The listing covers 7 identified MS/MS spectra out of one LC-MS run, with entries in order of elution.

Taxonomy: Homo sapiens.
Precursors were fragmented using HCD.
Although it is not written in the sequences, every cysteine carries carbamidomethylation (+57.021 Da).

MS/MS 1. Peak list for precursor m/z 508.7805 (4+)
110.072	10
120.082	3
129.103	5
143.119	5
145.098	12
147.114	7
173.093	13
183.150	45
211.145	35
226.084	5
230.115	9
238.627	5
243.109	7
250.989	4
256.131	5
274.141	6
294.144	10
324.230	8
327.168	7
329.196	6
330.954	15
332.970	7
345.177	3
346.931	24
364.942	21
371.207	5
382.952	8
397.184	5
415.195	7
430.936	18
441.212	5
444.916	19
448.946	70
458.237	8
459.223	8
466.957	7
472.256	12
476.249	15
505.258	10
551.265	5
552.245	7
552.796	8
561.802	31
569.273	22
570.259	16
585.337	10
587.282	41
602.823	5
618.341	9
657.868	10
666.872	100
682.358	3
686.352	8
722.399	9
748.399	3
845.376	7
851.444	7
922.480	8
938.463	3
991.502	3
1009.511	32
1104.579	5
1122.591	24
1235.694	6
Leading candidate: TATANQIPIISAEHLTSHK - confident, 99%
Bonds covered: 16 of 18
Fragment annotation:
666.872 y12^2
183.150 IP-28 internal
587.282 b6
211.145 IP internal
1009.511 y9
561.802 y10^2
1122.591 y10
569.273 b6-18
444.916 y12^3
570.259 b6-17
173.093 b2
472.256 y4
145.098 a2
657.868 y12-18^2
585.337 y5
110.072 H immonium
505.258 y9^2
722.399 y6
618.341 y11^2
324.230 IPI internal
459.223 b5
552.796 y10-18^2
922.480 y8
851.444 y7
147.114 y1
415.195 TANQ internal
243.109 NQ internal
327.168 b4-18
274.141 b3
1235.694 y11
441.212 b5-18
371.207 y3
129.103 y1-18
256.131 b3-18
1104.579 y10-18
682.358 b7-18
345.177 b4
991.502 y9-18

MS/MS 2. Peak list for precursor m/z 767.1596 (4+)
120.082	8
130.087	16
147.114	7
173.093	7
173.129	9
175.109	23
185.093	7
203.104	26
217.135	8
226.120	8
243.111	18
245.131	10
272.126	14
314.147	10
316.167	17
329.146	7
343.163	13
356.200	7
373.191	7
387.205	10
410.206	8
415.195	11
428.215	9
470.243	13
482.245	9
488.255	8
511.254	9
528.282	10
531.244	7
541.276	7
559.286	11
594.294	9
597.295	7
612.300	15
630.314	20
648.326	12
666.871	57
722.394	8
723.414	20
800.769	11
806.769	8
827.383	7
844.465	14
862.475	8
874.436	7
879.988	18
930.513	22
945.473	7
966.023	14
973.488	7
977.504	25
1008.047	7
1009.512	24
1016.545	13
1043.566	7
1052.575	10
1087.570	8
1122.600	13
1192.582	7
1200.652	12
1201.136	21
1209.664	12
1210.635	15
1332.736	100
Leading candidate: TTSATSVPFAATATANQIPIISAEHLTSHK - probable, 90%
Bonds covered: 13 of 29
Fragment annotation:
1332.736 y12
666.871 y12^2
203.104 b2
1009.512 y9
175.109 a2
930.513 y17^2
1201.136 y23-17^2
723.414 y13^2
630.314 b7-18
879.988 y16^2
243.111 NQ internal
316.167 PFA internal
130.087 y1-17
966.023 y18^2
272.126 b3-18
844.465 y15^2
1122.600 y10
1016.545 y19^2
343.163 b4-18
1200.652 y23-18^2
648.326 b7
1209.664 y23^2
415.195 TANQ internal
387.205 PFAA internal
245.131 PF internal
314.147 ANQ internal
806.769 y23^3
488.255 PFAAT internal
217.135 PF-28 internal
722.394 y6
120.082 F immonium
531.244 b6-18
147.114 y1
1043.566 y20-17^2
185.093 b2-18
173.093 AT internal
874.436 b9-18
1008.047 y19-17^2
945.473 b10-18

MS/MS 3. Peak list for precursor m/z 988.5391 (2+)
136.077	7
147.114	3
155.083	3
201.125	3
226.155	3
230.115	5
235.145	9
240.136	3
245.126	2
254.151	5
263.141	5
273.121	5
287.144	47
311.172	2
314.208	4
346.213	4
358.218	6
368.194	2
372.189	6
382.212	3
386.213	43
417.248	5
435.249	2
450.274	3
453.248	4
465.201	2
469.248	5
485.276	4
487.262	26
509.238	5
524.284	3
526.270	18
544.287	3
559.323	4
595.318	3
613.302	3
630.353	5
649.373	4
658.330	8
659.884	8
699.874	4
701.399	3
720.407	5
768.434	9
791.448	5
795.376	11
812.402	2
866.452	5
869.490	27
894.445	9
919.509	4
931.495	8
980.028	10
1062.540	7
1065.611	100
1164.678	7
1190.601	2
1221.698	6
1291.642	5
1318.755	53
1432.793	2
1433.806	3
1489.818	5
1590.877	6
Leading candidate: [Acetyl]-MLVTGNPGVPVPAAAAAAAQK - confident, 99%
Bonds covered: 14 of 20
Fragment annotation:
1065.611 y12
1318.755 y15
287.144 b2
386.213 b3
869.490 y10
487.262 b4
526.270 b5-18
795.376 b8-17
980.028 parent-17^2
894.445 b9-17
659.884 y15^2
658.330 b6
1164.678 y13
358.218 a3
372.189 VTGN internal
1221.698 y14
1590.877 y18
273.121 TGN internal
469.248 b4-18
254.151 PGV internal
417.248 y4
1489.818 y17
314.208 LVT internal
559.323 y6
453.248 PAAAAA internal
346.213 y3
701.399 y8
155.083 PG internal
201.125 VT internal
240.136 PAA internal
544.287 b5
1433.806 y16 iso1
450.274 PGVPV internal
382.212 PAAAA internal
147.114 y1
1432.793 y16
435.249 y10^2
368.194 NPGV internal
812.402 b8
311.172 PAAA internal

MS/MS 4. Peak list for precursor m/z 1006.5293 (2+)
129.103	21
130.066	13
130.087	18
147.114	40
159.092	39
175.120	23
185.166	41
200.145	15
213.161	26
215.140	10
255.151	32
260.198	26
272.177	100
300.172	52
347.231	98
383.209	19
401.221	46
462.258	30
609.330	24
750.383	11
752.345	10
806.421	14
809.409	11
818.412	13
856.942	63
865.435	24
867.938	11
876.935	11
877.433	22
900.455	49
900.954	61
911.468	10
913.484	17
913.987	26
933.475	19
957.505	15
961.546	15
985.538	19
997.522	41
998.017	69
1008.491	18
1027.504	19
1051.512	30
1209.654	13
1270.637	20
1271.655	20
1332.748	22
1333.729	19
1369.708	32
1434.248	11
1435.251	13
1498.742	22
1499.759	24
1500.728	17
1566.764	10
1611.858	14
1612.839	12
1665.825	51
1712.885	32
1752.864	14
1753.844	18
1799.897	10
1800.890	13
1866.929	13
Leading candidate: VLSTLEKLTADMWTYIQ - probable, 90%
Bonds covered: 7 of 16
Fragment annotation:
998.017 parent-17^2
856.942 y14^2
900.954 y15^2 iso1
900.455 y15^2
185.166 a2
997.522 parent-18^2
159.092 W immonium
1712.885 y14
1369.708 y11
213.161 b2
877.433 b15^2 iso1
1498.742 y12
933.475 b16^2
1752.864 b15
806.421 y13^2
1800.890 y15 iso1
867.938 b15-18^2
876.935 b15^2
1799.897 y15

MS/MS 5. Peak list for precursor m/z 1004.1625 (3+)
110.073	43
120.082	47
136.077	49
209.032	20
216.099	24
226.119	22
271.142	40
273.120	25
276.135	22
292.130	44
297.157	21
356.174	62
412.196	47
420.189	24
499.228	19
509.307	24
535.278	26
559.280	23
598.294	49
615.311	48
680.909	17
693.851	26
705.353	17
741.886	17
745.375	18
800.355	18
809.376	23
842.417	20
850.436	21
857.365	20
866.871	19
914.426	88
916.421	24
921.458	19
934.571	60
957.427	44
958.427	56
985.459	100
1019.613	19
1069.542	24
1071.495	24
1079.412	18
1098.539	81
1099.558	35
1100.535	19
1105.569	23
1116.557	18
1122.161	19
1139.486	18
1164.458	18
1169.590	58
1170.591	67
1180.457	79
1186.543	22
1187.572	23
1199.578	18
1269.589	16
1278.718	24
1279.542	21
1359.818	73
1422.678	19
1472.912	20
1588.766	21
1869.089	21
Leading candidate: TNGATAVFNTGIFQYQQALANM[Oxidation]QLQQH - probable, 90%
Bonds covered: 9 of 26
Fragment annotation:
985.459 y8
914.426 y7
1098.539 y9
1170.591 y10 iso1
1169.590 y10
136.077 Y immonium
598.294 b7-17
615.311 b7
120.082 F immonium
412.196 y3
110.073 H immonium
273.120 b3
420.189 QYQ internal
216.099 b2
1588.766 y13
921.458 y8-64

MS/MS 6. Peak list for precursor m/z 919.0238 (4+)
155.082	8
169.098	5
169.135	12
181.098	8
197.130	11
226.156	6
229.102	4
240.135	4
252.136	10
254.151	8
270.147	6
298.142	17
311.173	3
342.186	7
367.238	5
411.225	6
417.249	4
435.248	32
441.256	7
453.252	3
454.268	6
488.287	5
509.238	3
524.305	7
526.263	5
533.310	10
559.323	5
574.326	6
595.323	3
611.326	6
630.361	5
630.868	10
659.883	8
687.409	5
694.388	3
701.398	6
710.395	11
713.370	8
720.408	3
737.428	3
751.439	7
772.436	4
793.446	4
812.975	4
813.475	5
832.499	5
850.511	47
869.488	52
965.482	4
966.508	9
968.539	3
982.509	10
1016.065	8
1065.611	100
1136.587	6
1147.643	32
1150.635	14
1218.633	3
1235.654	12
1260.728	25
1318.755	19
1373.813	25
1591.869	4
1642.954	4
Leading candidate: LGPVSPSLVPAEILPTAPMLVTGNPGVPVPAAAAAAAQK - probable, 90%
Bonds covered: 17 of 38
Fragment annotation:
1065.611 y12
869.488 y10
850.511 b9
1147.643 b12
435.248 y10^2
1373.813 b14
1260.728 b13
1318.755 y15
298.142 PAE internal
1150.635 y25^2
169.135 PV-28 internal
197.130 PV internal
252.136 PTA-18 internal
533.310 y12^2
659.883 y15^2
1016.065 y22^2
254.151 GPV internal
155.082 GP internal
342.186 PML internal
751.439 b8
441.256 PMLV internal
454.268 b5
574.326 y13-17^2
611.326 PTAPML internal
701.398 y8
411.225 PAEI internal
270.147 PTA internal
169.098 PA internal
630.361 y7
832.499 b9-18
488.287 y5
367.238 b4
559.323 y6
1642.954 b17
229.102 PM internal
772.436 y9
240.135 PAA internal
417.249 y4
311.173 PAAA internal
453.252 PAAAAA internal

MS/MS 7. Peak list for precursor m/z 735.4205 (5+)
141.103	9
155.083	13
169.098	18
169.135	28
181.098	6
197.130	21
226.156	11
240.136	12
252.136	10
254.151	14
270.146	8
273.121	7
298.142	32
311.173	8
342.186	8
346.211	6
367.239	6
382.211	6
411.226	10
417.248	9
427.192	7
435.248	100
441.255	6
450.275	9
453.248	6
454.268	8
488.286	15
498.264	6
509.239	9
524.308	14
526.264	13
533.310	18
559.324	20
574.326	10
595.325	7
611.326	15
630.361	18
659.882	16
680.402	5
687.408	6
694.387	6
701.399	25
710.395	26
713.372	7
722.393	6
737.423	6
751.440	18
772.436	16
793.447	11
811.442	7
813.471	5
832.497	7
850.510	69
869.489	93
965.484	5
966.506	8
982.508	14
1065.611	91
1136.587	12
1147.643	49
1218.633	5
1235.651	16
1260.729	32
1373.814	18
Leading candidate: LGPVSPSLVPAEILPTAPMLVTGNPGVPVPAAAAAAAQK - probable, 90%
Bonds covered: 17 of 38
Fragment annotation:
435.248 y10^2
869.489 y10
1065.611 y12
850.510 b9
1147.643 b12
1260.729 b13
298.142 PAE internal
169.135 PV-28 internal
701.399 y8
197.130 PV internal
559.324 y6
630.361 y7
751.440 b8
169.098 PA internal
1373.814 b14
533.310 y12^2
659.882 y15^2
772.436 y9
611.326 PTAPML internal
488.286 y5
254.151 GPV internal
524.308 PAEIL internal
155.083 GP internal
240.136 PAA internal
411.226 PAEI internal
574.326 y13-17^2
252.136 PTA-18 internal
417.248 y4
141.103 PA-28 internal
450.275 PGVPV internal
270.146 PTA internal
342.186 PML internal
311.173 PAAA internal
454.268 b5
273.121 TGN internal
832.497 b9-18
382.211 PAAAA internal
441.255 PMLV internal
346.211 y3
367.239 b4
453.248 PAAAAA internal